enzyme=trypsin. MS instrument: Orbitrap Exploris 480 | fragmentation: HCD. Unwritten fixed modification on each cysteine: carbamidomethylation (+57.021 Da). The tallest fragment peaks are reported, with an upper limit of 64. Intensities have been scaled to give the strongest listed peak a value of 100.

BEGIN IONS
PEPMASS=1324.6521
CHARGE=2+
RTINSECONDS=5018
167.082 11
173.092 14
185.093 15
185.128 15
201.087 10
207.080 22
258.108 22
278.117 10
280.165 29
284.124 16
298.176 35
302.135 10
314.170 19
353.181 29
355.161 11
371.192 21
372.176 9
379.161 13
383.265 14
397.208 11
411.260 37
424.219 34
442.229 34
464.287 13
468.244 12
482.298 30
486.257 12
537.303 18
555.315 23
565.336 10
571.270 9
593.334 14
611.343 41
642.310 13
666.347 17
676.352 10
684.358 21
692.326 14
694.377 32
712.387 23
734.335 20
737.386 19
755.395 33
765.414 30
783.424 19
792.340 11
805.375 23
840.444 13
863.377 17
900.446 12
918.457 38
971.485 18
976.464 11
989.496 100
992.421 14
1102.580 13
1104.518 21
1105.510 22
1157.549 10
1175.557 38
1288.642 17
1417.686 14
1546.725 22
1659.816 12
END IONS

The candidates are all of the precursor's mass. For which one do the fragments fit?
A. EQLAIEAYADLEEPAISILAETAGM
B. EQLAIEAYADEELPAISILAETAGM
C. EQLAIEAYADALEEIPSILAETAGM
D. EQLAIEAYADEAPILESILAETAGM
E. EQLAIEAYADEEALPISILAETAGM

C. Per candidate, the matched b and y ions number 14 for A, 14 for B, 19 for C, 14 for D and 16 for E.

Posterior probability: 0.99
Marked peaks:
207.080 y2 +GM
278.117 y3 +A
379.161 y4 +T
692.326 y7 +LAE
1102.580 y11
258.108 b2 +EQ
371.192 b3 +L
442.229 b4 +A
555.315 b5 +I
684.358 b6 +E
755.395 b7 +A
918.457 b8 +Y
989.496 b9 +A
1104.518 b10 +D
1175.557 b11 +A
1288.642 b12 +L
1417.686 b13 +E
1546.725 b14 +E
1659.816 b15 +I
353.181 b3-H2O
424.219 b4-H2O
537.303 b5-H2O
666.347 b6-H2O
737.386 b7-H2O
900.446 b8-H2O
971.485 b9-H2O
1157.549 b11-H2O
167.082 internal PS-H2O
173.092 internal TA
185.093 internal PS
185.128 internal LA
201.087 internal EA
280.165 internal IPS-H2O
284.124 internal AET-H2O
298.176 internal IPS
302.135 internal AET
314.170 internal AIE
372.176 internal LEE
411.260 internal IPSI
482.298 internal PSILA
611.343 internal PSILAE